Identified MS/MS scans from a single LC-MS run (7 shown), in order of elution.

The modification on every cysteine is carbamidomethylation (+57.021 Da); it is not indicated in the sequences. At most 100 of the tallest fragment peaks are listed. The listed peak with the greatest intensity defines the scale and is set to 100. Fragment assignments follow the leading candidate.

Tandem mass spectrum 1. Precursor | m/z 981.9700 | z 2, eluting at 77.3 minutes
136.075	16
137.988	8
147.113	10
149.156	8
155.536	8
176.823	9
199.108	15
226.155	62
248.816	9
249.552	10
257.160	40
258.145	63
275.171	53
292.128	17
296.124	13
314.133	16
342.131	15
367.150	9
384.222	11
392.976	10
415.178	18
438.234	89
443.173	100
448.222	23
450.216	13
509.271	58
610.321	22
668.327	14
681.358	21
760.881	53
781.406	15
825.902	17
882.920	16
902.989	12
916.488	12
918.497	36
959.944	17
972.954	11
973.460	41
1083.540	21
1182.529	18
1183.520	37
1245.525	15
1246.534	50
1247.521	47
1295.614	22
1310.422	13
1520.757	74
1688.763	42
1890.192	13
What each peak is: 443.173 [b4]; 438.234 [y3]; 1520.757 [y13]; 258.145 [y2-NH3]; 226.155 [int(PK)]; 509.271 [y4]; 760.881 [y13 2+]; 275.171 [y2]; 1688.763 [b15]; 973.460 [precursor-NH3 2+]; 257.160 [y2-H2O]; 448.222 [b8 2+]; 610.321 [y5]; 1295.614 [y11]; 681.358 [y6]; 415.178 [a4]; 1182.529 [y10]; 292.128 [int(YQ)]; 314.133 [b3]; 136.075 [immonium Y]; 882.920 [y15 2+]; 781.406 [b7]; 342.131 [int(PDE)]; 199.108 [b2]; 668.327 [b6]; 296.124 [b3-H2O]; 972.954 [precursor-H2O 2+]; 147.113 [y1]
Ranking:
* TPDEPKINEEEATAYQK - 99%
Formula: C84H131N21O33
Matched intensity: 71%
Cleavages seen: 12 of 16
Order taken from the database: T1-P2, P5-K6

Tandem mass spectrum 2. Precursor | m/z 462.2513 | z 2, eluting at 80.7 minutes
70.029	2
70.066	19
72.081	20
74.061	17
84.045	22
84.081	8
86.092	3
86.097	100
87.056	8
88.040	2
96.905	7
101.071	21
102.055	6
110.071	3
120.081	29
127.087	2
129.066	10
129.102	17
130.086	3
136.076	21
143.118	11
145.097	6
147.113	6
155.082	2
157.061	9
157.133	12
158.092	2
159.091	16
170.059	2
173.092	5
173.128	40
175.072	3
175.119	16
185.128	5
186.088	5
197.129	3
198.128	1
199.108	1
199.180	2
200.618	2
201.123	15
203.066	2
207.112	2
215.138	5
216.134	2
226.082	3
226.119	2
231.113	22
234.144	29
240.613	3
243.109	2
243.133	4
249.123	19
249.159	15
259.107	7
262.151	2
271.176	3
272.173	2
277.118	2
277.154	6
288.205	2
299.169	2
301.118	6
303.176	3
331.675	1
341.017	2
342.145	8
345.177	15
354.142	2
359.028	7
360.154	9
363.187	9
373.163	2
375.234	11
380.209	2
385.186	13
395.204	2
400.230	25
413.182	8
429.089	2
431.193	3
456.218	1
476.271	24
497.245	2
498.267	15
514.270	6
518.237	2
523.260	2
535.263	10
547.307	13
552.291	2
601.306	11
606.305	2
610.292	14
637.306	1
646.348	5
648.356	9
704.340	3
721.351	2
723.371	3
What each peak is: 86.097 [immonium L/I]; 173.128 [a2]; 84.045 [immonium Q-NH3]; 136.076 [immonium Y]; 101.071 [immonium Q]; 175.119 [y1]; 201.123 [b2]; 610.292 [y5]; 723.371 [y6]; 523.260 [y4]; 158.092 [y1-NH3]; 395.204 [y3]
Ranking:
* SLLSQGYR - 95%
Formula: C40H66N12O13
Matched intensity: 29%
Cleavages seen: 5 of 7
Order taken from the database: S1-L2, G6-Y7

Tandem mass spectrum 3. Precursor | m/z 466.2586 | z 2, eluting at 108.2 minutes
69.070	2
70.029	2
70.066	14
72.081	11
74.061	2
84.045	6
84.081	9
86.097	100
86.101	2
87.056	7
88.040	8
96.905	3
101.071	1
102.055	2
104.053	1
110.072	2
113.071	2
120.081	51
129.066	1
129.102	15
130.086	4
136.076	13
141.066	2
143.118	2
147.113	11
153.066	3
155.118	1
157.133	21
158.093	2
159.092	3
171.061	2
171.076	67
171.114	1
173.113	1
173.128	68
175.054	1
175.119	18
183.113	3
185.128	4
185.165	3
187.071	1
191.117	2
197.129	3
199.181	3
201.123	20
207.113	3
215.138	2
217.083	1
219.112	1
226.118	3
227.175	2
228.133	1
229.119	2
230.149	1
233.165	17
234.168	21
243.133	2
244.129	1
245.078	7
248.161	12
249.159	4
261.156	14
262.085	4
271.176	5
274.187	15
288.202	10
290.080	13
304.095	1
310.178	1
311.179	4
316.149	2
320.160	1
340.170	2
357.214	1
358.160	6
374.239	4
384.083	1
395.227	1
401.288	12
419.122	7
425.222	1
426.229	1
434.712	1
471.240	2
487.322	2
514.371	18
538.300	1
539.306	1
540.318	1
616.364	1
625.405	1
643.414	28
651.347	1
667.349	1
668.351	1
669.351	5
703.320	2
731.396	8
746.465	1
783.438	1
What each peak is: 86.097 [immonium L/I]; 173.128 [a2]; 201.123 [b2]; 129.102 [y1-H2O]; 261.156 [y2]; 147.113 [y1]; 84.081 [immonium K-NH3]; 731.396 [y6]; 88.040 [immonium D]; 87.056 [immonium N]; 358.160 [int(LDE)]; 84.045 [immonium E-H2O]; 130.086 [y1-NH3]; 374.239 [y3]; 183.113 [b2-H2O]; 102.055 [immonium E]; 487.322 [y4]; 316.149 [b3]; 616.364 [y5]; 357.214 [y3-NH3]; 244.129 [y2-NH3]
Ranking:
* SLDELLNK - 99%
Formula: C40H70N10O15
Matched intensity: 38%
Cleavages seen: 6 of 7
Order taken from the database: S1-L2

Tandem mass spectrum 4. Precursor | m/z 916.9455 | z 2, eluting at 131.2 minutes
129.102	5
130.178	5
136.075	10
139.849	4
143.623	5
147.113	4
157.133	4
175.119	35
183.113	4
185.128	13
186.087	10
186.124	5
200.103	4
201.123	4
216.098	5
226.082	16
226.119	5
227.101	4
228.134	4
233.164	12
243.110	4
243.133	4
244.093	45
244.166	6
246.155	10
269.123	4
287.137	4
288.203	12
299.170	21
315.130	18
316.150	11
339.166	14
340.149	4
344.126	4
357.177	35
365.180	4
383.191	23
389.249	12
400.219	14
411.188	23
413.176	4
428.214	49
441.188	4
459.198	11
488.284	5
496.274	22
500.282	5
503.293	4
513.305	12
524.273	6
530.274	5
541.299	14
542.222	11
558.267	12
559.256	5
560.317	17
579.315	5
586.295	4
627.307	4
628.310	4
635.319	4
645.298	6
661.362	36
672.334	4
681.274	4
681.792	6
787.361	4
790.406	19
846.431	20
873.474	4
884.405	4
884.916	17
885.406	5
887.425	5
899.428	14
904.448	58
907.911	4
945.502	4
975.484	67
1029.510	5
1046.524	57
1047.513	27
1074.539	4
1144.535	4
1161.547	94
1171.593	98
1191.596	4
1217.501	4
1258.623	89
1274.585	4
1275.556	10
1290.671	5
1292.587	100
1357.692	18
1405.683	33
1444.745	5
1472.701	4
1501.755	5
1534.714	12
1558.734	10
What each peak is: 1292.587 [y12]; 1161.547 [y11]; 975.484 [y9]; 904.448 [y8]; 1046.524 [y10]; 428.214 [b4]; 244.093 [int(NE)]; 661.362 [y6]; 175.119 [y1]; 357.177 [int(NEL)]; 1405.683 [y13]; 411.188 [b4-NH3]; 299.170 [b3]; 790.406 [y7]; 315.130 [int(ANE)]; 560.317 [y5]; 226.082 [int(NE-H2O)]; 339.166 [int(NEL-H2O)]; 541.299 [b5]; 400.219 [a4]; 185.128 [b2]; 1534.714 [y14]; 288.203 [y2]; 513.305 [a5]; 389.249 [y3]; 186.087 [int(AN)]; 1275.556 [y12-NH3]; 524.273 [b5-NH3]; 216.098 [int(NT)]; 887.425 [y8-NH3]; 157.133 [a2]; 243.133 [int(EL)]; 1274.585 [y12-H2O]; 787.361 [b7]; 503.293 [y4]; 672.334 [b6]
Ranking:
* LANELMDAANETGNTIR - 99%
Formula: C74H125N23O29S
Matched intensity: 59%
Cleavages seen: 15 of 16
Order taken from the database: L1-A2
Likely also present: GAFGGSVSPEVTQEIEAR (2+), giving 246.155 [y2]; 488.284 [y4]; 846.431 [y7]; 945.502 [y8]; 1074.539 [y9]; 1171.593 [y10]; 1258.623 [y11]; 1357.692 [y12]; 1501.755 [y14]

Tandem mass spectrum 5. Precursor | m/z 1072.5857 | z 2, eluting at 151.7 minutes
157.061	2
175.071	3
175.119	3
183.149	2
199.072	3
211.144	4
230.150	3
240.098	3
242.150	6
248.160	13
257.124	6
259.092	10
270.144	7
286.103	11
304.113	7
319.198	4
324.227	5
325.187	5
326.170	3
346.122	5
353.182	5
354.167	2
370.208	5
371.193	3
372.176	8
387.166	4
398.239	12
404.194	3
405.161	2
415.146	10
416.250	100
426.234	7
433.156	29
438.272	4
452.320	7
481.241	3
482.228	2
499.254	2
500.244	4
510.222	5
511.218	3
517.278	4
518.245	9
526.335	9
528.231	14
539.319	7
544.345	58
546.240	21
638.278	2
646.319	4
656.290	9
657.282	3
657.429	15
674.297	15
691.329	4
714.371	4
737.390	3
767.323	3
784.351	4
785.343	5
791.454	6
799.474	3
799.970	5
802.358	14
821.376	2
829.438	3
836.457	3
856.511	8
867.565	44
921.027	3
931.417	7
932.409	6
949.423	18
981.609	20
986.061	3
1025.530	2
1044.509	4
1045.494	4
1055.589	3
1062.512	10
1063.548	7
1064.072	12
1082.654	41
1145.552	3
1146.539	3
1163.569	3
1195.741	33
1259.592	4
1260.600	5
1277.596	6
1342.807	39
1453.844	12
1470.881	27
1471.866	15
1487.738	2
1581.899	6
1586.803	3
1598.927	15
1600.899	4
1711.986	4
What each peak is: 416.250 [y4]; 544.345 [y5]; 867.565 [y8]; 1082.654 [y10]; 1342.807 [y12]; 1195.741 [y11]; 433.156 [b4]; 1470.881 [y13]; 546.240 [b5]; 981.609 [y9]; 949.423 [b8]; 1598.927 [y14]; 674.297 [b6]; 657.429 [y6]; 802.358 [b7]; 528.231 [b5-H2O]; 248.160 [y2]; 1064.072 [precursor-NH3 2+]; 1453.844 [y13-NH3]; 398.239 [y4-H2O]; 286.103 [b3-H2O]; 259.092 [int(EE)]; 1062.512 [b9]; 415.146 [b4-H2O]; 518.245 [a5]; 526.335 [y5-H2O]; 656.290 [b6-H2O]; 856.511 [y15 2+]; 372.176 [int(EEL)]; 931.417 [b8-H2O]; 426.234 [int(ITNP)]; 304.113 [b3]; 270.144 [int(PAT)]; 452.320 [int(PIIK)]; 1581.899 [y14-NH3]; 1277.596 [b11]; 932.409 [b8-NH3]; 242.150 [int(LQ)]; 257.124 [int(QQ)]; 791.454 [y14-NH3 2+]; 324.227 [int(PII)]; 346.122 [int(SEE)]; 799.970 [y14 2+]; 1260.600 [b11-H2O isotope]; 353.182 [int(ELQ-H2O)]; 370.208 [int(LQQ)]; 325.187 [int(NPI)]; 517.278 [int(LQQF)]; 1259.592 [b11-H2O]; 211.144 [int(PI)]; 1045.494 [b9-NH3]; 319.198 [y3]; 784.351 [b7-H2O]; 438.272 [int(NPII)]; 1044.509 [b9-H2O]; 404.194 [int(QQF)]; 371.193 [int(ELQ)]; 1163.569 [b10]; 921.027 [y16 2+]; 1145.552 [b10-H2O]; 175.071 [b2]; 230.150 [y2-H2O]; 1146.539 [b10-NH3]; 354.167 [int(EEL-H2O)]; 499.254 [int(ELQQ)]; 1487.738 [b13]; 405.161 [a4]; 157.061 [b2-H2O]; 183.149 [int(PI-CO)]
Ranking:
* SSEELQQFITNPIIKPATK - 99%
Formula: C96H158N24O31
Matched intensity: 87%
Cleavages seen: 15 of 18
Order taken from the database: P12-I13, T18-K19

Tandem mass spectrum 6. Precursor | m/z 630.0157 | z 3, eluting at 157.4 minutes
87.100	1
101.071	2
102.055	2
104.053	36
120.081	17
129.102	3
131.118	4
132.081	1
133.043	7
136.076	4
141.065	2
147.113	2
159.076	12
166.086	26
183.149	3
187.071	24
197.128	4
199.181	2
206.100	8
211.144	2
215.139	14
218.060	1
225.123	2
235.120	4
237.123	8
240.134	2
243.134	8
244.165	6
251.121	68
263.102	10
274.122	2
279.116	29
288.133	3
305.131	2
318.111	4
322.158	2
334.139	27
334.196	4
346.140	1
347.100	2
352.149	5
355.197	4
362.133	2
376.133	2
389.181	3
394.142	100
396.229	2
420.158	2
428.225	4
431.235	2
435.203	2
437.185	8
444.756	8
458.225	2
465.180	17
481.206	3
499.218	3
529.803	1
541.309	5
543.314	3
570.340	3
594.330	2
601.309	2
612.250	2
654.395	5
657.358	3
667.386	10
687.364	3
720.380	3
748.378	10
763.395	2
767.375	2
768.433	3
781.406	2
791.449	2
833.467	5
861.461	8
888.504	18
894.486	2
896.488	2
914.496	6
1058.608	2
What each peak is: 120.081 [immonium F]; 748.378 [b6]; 861.461 [b7]; 914.496 [y9]; 244.165 [y2]; 833.467 [a7]; 136.076 [immonium Y]; 355.197 [y3-H2O]; 657.358 [y6]; 720.380 [a6]; 129.102 [y1-H2O]; 543.314 [y5]; 896.488 [y9-H2O]; 601.309 [b5]; 147.113 [y1]; 431.235 [b7 2+]; 102.055 [immonium E]
Ranking:
* RPPSYFIIGSLNGIEPK - 90%
Formula: C88H138N22O24
Matched intensity: 13%
Cleavages seen: 8 of 16
Order taken from the database: R1-Y5, G9-L11, G13-E15

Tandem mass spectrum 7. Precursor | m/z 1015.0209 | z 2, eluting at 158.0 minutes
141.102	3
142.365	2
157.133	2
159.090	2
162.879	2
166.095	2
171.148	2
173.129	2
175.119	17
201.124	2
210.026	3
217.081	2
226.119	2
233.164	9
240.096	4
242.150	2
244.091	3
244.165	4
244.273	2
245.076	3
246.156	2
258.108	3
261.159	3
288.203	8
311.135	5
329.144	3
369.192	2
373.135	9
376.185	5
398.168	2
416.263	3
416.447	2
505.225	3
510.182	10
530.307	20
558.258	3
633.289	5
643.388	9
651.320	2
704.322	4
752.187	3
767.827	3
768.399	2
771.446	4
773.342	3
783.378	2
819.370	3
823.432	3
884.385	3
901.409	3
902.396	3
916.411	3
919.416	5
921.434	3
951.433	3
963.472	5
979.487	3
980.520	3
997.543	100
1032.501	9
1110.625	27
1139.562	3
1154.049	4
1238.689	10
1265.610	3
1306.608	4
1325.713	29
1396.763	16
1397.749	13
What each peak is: 997.543 [y9]; 1325.713 [y12]; 1110.625 [y10]; 530.307 [y5]; 175.119 [y1]; 1396.763 [y13]; 1238.689 [y11]; 233.164 [a2]; 373.135 [int(DEQ)]; 1032.501 [b9]; 643.388 [y6]; 288.203 [y2]; 919.416 [b8]; 311.135 [int(EQA-H2O)]; 376.185 [b3]; 633.289 [b5]; 704.322 [b6]; 771.446 [y7]; 240.096 [int(EQ-H2O)]; 261.159 [b2]; 258.108 [int(EQ)]; 245.076 [int(DE)]; 329.144 [int(EQA)]; 901.409 [b8-H2O]; 505.225 [b4]; 773.342 [b7-H2O]; 980.520 [y9-NH3]; 416.263 [y3]; 902.396 [b8-NH3]; 217.081 [int(DE-CO)]; 242.150 [int(QL)]
Ranking:
* FLDEQASQLPEQLGGQIR - 99%
Formula: C88H141N25O30
Matched intensity: 73%
Cleavages seen: 14 of 17
Order taken from the database: F1-L2, P10-E11

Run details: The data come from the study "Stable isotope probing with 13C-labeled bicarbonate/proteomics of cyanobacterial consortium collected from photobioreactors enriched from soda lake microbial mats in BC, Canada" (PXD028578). The sample material stems from Phormidium sp. OSCR. The digest was prepared with trypsin. The instrument in this experiment was Q Exactive; ions were fragmented by HCD.